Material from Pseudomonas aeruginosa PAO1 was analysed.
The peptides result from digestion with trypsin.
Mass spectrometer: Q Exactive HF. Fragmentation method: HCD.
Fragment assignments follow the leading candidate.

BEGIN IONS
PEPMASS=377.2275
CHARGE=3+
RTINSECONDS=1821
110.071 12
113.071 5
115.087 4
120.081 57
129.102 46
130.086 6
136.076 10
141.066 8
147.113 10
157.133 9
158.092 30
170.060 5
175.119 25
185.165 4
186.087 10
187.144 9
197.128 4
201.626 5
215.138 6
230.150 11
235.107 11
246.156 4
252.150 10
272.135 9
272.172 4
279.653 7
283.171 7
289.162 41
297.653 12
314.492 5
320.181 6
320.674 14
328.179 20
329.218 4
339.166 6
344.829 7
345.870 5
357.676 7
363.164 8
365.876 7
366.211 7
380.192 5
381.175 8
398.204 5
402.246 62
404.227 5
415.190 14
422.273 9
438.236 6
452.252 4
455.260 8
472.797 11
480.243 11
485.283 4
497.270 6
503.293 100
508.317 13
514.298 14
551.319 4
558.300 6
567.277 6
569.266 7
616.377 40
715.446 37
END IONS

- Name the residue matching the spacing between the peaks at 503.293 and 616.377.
  Here the gap is 113.084, a match for leucine or isoleucine (L/I) with its residue mass of 113.084.

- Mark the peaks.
  175.12 [y1+ +R], 289.16 [y2+ +N], 402.25 [y3+ +L], 201.63 [y3++], 503.29 [y4+ +T], 252.15 [y4++], 616.38 [y5+ +I], 715.45 [y6+ +V], 422.27 [y7++ +K], 472.80 [y8++ +T], 508.32 [y9++ +A], 186.09 [b2+ +NA], 514.30 [b5+ +TKV], 272.14 [y2-NH3+], 485.28 [y4-H2O+], 398.20 [b4-NH3+], 497.27 [b5-NH3+], 158.09 [a2+], 187.14 [int IT-CO], 197.13 [int IT-H2O], 215.14 [int IT], 230.15 [int TK], 329.22 [int TKV]

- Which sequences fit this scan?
  1. NATKVITLNR 0.99